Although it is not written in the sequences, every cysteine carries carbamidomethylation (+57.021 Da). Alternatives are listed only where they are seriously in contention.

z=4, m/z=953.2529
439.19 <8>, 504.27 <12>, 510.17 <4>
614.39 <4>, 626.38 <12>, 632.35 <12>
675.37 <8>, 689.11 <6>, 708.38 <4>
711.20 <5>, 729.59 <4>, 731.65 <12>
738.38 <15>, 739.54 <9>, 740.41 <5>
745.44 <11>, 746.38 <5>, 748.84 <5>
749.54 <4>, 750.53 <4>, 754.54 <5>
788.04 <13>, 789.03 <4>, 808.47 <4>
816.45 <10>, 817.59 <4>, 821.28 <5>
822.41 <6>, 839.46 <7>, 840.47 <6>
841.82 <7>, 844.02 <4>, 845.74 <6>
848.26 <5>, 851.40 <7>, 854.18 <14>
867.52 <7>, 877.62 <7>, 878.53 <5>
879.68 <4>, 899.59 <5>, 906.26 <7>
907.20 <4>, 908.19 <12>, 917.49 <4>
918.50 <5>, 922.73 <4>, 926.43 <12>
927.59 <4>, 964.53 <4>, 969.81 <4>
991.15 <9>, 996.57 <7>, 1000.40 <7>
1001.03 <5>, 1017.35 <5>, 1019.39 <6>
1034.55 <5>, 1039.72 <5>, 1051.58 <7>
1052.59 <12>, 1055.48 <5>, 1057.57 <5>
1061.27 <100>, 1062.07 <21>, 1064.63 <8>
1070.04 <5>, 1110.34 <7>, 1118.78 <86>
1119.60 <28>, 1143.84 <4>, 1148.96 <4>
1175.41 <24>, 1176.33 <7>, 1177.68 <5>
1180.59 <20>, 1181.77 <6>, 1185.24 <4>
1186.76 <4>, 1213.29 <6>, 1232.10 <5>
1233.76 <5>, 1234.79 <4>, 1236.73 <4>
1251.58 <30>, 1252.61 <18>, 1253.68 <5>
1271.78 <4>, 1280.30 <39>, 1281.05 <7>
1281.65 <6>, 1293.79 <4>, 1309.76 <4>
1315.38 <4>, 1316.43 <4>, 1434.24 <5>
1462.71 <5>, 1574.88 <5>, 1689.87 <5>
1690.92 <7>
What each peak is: 504.27 is y4, 632.35 is y5 +Q, 745.44 is y6 +L, 816.45 is y7 +A, 1057.57 is y9 +LQ, 1061.27 is y19^2, 1118.78 is y20^2 +D, 1175.41 is y21^2 +L, 1280.30 is y23^2 +PL, 738.38 is b7, 839.46 is b8 +T, 1051.58 is b10 +LV, 1180.59 is b11 +E, 1251.58 is b12 +A, 626.38 is b12^2, 731.65 is b14^2 +PL, 1574.88 is b15 +L, 788.04 is b15^2, 1064.63 is b20^2, 926.43 is y8-H2O, 822.41 is b8-NH3, 1034.55 is b10-NH3, 739.54 is b7 13C, 746.38 is y6 13C, 817.59 is y7 13C, 927.59 is y8-H2O 13C, 1181.77 is b11 13C, 1252.61 is b12 13C
Possible peptides: {"LANDPNLTLVEAPLLDPNVQPLSAEQLQALQEEAR": "99%"}
Modifications: none
Chemical formula: C166H273N45O57
Calculated monoisotopic mass: 3808.9847 Da
Precursor mass error: -0.6 ppm
Matched intensity: 53%
Bonds covered: 14 of 34
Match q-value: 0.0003
Taxon: Trypanosoma cruzi
Observed mass: 3808.982 Da
Order taken from the database: L1-L7, L9-V10, P13-L14, P17-Q20, P21-Q26, L27-Q28, E32-R35

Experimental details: The sample under study is from Trypanosoma cruzi Dm28c. Experimental condition: strain: Dm28c; treatment: pull-down bait TcSub2. The protease used was trypsin. The instrument was LTQ Orbitrap XL ETD. MS2 resolution: low (0.5 m/z tolerance).